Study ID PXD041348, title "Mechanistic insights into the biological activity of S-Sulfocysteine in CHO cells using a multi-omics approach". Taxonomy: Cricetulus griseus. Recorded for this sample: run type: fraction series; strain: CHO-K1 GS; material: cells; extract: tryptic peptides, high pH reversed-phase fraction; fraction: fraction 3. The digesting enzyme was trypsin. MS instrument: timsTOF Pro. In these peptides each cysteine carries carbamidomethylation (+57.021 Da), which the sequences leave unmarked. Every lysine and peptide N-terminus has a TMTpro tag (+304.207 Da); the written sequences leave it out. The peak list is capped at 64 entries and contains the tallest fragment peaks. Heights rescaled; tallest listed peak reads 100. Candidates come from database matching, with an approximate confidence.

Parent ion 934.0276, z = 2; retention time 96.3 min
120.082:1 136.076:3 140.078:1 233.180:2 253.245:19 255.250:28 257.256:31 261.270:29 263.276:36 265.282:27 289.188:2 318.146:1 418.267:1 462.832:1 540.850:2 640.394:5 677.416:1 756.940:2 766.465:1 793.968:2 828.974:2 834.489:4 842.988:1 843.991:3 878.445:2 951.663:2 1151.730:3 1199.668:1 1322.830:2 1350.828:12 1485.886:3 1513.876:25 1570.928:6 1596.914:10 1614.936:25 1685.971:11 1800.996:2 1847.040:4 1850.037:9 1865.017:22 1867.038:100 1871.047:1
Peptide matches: {"TKLEAQAYTAY": "99%"}
PTMs: only the fixed ones
Elemental formula: C73[13C]14H137N15[15N]4O25
Calculated mass: 1866.0384 Da
Explained intensity: 46%
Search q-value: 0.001
Measured neutral mass: 1866.041 Da
Residues the ladder does not order: T1-L3, E4-A5
Ions assigned: 1867.038 parent, 1513.876 b8, 1614.936 b9, 1350.828 b7, 1685.971 b10, 1596.914 b9-H2O, 640.394 b6++, 834.489 b10-H2O++, 136.076 Y immonium, 1485.886 a8, 1151.730 b5, 1322.830 a7, 951.663 b3